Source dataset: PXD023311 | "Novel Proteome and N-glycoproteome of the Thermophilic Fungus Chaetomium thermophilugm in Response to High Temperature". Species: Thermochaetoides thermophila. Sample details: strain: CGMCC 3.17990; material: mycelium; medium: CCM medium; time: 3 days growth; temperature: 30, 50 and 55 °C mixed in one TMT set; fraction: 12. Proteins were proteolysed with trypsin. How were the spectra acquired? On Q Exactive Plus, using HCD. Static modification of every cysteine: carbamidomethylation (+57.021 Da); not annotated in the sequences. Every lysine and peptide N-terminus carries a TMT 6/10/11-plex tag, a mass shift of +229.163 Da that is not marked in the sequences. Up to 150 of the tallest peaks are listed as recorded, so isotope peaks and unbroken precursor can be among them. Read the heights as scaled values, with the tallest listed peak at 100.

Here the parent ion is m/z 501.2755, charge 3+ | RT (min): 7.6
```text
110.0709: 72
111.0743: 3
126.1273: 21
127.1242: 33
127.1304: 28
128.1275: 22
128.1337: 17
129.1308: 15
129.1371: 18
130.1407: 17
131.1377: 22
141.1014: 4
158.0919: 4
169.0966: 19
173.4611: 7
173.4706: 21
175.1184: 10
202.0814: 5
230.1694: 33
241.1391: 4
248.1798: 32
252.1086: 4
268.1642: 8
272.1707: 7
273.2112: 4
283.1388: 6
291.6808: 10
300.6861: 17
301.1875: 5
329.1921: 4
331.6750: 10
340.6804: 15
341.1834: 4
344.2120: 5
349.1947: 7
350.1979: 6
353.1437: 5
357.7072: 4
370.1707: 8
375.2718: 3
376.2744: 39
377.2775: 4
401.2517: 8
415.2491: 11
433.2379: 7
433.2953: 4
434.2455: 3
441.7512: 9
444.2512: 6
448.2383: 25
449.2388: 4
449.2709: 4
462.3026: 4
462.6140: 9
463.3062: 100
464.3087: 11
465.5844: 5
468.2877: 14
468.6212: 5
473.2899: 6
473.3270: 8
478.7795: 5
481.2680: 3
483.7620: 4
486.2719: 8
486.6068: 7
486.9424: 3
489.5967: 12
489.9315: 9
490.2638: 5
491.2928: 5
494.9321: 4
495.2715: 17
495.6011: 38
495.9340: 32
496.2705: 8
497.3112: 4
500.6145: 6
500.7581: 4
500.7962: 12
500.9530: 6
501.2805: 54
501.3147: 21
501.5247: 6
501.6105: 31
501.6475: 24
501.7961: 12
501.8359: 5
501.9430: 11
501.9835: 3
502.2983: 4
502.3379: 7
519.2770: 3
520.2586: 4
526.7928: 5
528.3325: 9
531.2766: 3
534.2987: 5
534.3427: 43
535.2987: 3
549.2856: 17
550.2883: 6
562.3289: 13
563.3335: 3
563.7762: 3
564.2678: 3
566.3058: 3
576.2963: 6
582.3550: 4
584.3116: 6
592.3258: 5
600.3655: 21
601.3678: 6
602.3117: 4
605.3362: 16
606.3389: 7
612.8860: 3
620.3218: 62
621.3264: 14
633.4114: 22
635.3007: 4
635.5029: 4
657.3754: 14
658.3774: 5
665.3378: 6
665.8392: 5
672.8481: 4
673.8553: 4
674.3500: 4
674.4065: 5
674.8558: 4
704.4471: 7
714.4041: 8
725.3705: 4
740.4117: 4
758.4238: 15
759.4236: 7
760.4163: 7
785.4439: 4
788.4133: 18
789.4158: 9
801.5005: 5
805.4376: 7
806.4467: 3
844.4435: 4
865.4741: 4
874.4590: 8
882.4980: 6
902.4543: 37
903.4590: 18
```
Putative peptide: W(+31.99)TAPANHSK
Match probability: 90%
Modified residues: dioxidation on W1; Monoisotopic mass: 1500.8091 Da; Mass error: -2.9 ppm; Share of listed intensity explained: 55%; Bond coverage: 8 of 8; Protein match: Phosphatidylethanolamine N-methyltransferase (CTHT_0033810, G0S5W0); Neutral mass: 1500.805 Da; Stretches of unproven order: none
Peak identities:
110.0709: imm(H)
111.0743: imm(H) M+1
126.1273: reporter ion
127.1242: reporter ion
127.1304: reporter ion
128.1275: reporter ion
128.1337: reporter ion
129.1308: reporter ion
129.1371: reporter ion
130.1407: reporter ion
131.1377: reporter ion
141.1014: int(AP-CO)
169.0966: int(AP)
230.1694: whole tag
252.1086: int(NH)
283.1388: int(PAN)
291.6808: y(3)-H2O++
300.6861: y(3)++
301.1875: y(3)++ M+1
341.1834: int(TAPA)
349.1947: y(4)-NH3++
357.7072: y(4)++
376.2744: y(1)
377.2775: y(1) M+1
433.2379: y(6)-NH3++
441.7512: y(6)++
448.2383: b(1)
449.2388: b(1) M+1
463.3062: y(2)
464.3087: y(2) M+1
495.2715: parent-H2O+++
495.6011: parent-NH3+++
495.9340: parent-NH3+++ M+1
496.2705: parent-NH3+++ M+2
519.2770: y(8)-NH3++
520.2586: b(7)++
531.2766: b(2)-H2O
549.2856: b(2)
550.2883: b(2) M+1
563.7762: b(8)++
582.3550: y(3)-H2O
592.3258: a(3)
600.3655: y(3)
601.3678: y(3) M+1
602.3117: b(3)-H2O
620.3218: b(3)
621.3264: b(3) M+1
714.4041: y(4)
760.4163: a(5)
785.4439: y(5)
788.4133: b(5)
789.4158: b(5) M+1
865.4741: y(6)-NH3
874.4590: a(6)
882.4980: y(6)
902.4543: b(6)
903.4590: b(6) M+1